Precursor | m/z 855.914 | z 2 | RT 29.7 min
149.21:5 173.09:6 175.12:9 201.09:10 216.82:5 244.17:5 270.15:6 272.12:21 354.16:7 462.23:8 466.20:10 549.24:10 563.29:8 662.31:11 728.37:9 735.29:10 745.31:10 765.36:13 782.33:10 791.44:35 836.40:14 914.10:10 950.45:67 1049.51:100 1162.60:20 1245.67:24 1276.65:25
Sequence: AEAYNIVNANNQYAR
Certainty: 99%
Modified residues: none; Monoisotopic mass: 1709.8121 Da; Residues the ladder does not order: A1-E2, N10-A14
Assigned peaks:
173.09,a2
175.12,y1
201.09,b2
272.12,b3
462.23,internal AYNI
549.24,b5
662.31,b6
765.36,y6
836.40,y7
950.45,y8
1049.51,y9
1162.60,y10
1276.65,y11

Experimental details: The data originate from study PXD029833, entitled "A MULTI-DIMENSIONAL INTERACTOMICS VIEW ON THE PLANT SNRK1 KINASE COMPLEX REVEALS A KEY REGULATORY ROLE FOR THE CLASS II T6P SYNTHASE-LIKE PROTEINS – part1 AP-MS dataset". In terms of species, the sample is from Arabidopsis thaliana. The proteins were cleaved with trypsin.